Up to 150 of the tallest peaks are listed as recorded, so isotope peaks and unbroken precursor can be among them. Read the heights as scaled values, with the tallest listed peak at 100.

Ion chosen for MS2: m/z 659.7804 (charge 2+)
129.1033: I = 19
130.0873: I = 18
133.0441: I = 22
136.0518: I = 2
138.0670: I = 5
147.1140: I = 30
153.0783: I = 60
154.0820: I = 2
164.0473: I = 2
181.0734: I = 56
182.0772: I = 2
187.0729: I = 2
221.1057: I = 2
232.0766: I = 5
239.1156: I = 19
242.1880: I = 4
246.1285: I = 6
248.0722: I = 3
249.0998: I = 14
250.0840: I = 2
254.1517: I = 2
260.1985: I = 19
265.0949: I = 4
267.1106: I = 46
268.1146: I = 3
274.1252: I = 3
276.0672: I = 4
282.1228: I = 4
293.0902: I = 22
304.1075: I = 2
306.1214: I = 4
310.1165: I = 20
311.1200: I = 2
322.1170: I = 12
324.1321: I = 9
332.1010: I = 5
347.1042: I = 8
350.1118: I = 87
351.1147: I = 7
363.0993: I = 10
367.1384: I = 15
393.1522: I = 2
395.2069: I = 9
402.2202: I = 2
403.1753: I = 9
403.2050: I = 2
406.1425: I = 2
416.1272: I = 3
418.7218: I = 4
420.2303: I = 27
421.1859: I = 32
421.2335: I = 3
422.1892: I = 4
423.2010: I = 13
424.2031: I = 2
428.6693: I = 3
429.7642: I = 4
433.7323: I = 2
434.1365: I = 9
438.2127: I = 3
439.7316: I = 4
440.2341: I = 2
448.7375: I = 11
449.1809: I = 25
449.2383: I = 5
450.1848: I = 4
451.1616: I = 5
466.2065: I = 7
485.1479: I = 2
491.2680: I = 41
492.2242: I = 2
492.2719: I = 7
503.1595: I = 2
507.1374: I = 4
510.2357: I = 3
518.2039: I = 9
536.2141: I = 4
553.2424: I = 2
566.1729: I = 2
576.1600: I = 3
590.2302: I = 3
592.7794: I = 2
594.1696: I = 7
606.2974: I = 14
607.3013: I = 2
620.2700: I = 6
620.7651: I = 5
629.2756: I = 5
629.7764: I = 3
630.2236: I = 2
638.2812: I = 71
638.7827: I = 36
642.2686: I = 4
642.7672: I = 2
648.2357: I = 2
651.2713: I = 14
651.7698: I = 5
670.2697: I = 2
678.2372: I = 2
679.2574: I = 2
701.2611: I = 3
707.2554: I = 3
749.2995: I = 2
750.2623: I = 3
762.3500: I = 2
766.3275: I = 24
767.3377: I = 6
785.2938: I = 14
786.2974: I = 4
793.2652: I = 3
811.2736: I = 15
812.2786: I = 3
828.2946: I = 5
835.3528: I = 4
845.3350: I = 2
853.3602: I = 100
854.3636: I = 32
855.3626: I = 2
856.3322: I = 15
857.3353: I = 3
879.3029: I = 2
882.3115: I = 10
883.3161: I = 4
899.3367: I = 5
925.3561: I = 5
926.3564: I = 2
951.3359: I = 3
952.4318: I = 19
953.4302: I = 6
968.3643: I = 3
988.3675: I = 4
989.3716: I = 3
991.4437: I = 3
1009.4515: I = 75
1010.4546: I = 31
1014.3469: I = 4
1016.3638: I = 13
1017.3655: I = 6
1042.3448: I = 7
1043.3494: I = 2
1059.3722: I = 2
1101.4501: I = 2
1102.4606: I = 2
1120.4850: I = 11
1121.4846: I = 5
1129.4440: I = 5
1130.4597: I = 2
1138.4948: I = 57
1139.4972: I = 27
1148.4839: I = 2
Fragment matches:
147.1140	y1
260.1985	y2
420.2303	y3
491.2680	y4
606.2974	y5
766.3275	y6
853.3602	y7
952.4318	y8
1009.4515	y9
1138.4948	y10
181.0734	b1
310.1165	b2
367.1384	b3
466.2065	b4
553.2424	b5
828.2946	b7
899.3367	b8
1059.3722	b9
129.1033	y1-H2O
130.0873	y1-NH3
242.1880	y2-H2O
402.2202	y3-H2O
403.2050	y3-NH3
749.2995	y6-NH3
835.3528	y7-H2O
991.4437	y9-H2O
1120.4850	y10-H2O
153.0783	a1
282.1228	a2
438.2127	a4
651.2713	precursor-NH3++
187.0729	EG internal
232.0766	AC[+57.0215] internal
246.1285	C[+57.0215]L-CO internal
248.0722	SC[+57.0215] internal
274.1252	C[+57.0215]L internal
276.0672	C[+57.0215]D internal
347.1042	C[+57.0215]DA internal
363.0993	SC[+57.0215]D internal
434.1365	SC[+57.0215]DA internal
507.1374	C[+57.0215]DAC[+57.0215] internal
133.0441	C(cam) immonium
154.0820	a1 M+1
182.0772	b1 M+1
311.1200	b2 M+1
421.2335	y3 M+1
492.2719	y4 M+1
607.3013	y5 M+1
651.7698	precursor-NH3++ M+1
767.3377	y6 M+1
854.3636	y7 M+1
855.3626	y7 M+2
953.4302	y8 M+1
1010.4546	y9 M+1
1121.4846	y10-H2O M+1
1139.4972	y10 M+1
Candidate peptides:
1. [+43.0058]-HEGVSC[+57.0215]DAC[+57.0215]LK, 0.85
2. another sequence or form, 0.15
Elemental formula: C51H83N17O20S2; Theoretical neutral mass: 1317.5442 Da; Intensity explained: 55%; Bond coverage: 10 of 10; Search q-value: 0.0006; Order not fixed by the main ion series: none

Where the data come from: The protease used was trypsin. For these measurements the instrument was Orbitrap Exploris 480 and fragmentation was done by HCD.